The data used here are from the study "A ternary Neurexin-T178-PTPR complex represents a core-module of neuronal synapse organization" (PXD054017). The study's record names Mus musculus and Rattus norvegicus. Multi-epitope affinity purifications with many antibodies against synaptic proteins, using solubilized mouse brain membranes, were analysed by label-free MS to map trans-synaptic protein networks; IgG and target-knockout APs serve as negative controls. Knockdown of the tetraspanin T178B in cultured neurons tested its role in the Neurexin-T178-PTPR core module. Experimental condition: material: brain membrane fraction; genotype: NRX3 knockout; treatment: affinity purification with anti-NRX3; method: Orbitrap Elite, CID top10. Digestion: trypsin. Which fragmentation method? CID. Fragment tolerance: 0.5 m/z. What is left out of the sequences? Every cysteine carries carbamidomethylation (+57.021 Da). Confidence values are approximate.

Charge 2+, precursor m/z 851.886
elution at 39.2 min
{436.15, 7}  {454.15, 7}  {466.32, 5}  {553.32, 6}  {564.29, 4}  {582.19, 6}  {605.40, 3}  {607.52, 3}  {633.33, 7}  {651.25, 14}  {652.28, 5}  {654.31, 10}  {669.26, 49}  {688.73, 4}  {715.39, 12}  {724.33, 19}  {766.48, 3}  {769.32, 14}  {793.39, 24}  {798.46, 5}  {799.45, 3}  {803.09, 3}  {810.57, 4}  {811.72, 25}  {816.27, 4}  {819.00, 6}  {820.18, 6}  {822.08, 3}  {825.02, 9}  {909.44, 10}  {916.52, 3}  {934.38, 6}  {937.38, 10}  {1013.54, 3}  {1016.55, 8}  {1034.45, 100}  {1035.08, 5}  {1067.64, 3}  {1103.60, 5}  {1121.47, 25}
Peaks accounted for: y(4) = 466.32; y(5) = 553.32; y(6) = 654.31; y(7) = 769.32; y(9) = 937.38; y(10) = 1034.45; y(11) = 1121.47; y(14)++ = 724.33; b(5) = 454.15; b(6) = 582.19; b(7) = 669.26; b(10) = 934.38; y(14)-H2O++ = 715.39; b(5)-H2O = 436.15; b(6)-H2O = 564.29; b(7)-H2O = 651.25; b(10)-H2O = 916.52
Peptide candidates:
- (-17.03)-QGSPTQSPPADTSFGSR (99%)
Modifications: cyclisation to pyroglutamate on the N-terminus
Formula: C71H107N21O28
Calculated monoisotopic mass: 1701.7594 Da
Intensity explained: 66%
Bonds covered: 9 of 16
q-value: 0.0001
Measured neutral mass: 1701.757 Da